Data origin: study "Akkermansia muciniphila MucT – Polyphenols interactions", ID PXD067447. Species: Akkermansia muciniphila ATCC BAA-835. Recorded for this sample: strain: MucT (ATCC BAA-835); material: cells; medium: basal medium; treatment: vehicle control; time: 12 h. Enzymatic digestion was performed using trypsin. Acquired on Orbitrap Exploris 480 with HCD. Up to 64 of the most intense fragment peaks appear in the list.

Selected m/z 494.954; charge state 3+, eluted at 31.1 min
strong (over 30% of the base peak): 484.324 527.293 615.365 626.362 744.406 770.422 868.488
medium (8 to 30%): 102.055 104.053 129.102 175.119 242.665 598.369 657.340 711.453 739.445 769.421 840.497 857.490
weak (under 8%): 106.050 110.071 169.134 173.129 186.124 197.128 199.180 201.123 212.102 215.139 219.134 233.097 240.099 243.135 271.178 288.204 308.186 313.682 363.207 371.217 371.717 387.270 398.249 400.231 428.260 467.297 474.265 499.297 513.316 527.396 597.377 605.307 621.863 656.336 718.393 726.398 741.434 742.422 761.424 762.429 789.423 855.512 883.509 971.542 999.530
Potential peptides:
1) RLGAEVLEMPVIR, 99%
Molecular formula: C65H115N19O18S; Intensity explained: 75%; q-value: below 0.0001; Neutral mass: 1481.840 Da
Explained peaks: 175.119 y1, 288.204 y2, 387.270 y3, 484.324 y4, 242.665 y4(2+), 615.365 y5, 308.186 y5(2+), 744.406 y6, 857.490 y7, 398.249 b4, 527.293 b5, 626.362 b6, 313.682 b6(2+), 739.445 b7, 868.488 b8, 999.530 b9, 271.178 y2-NH3, 467.297 y4-NH3, 726.398 y6-H2O, 499.297 a5, 598.369 a6, 711.453 a7, 840.497 a8, 169.134 internal PV-CO, 197.128 internal PV, 215.139 internal LE-CO, 243.135 internal LE, 102.055 imm(E), 104.053 imm(M)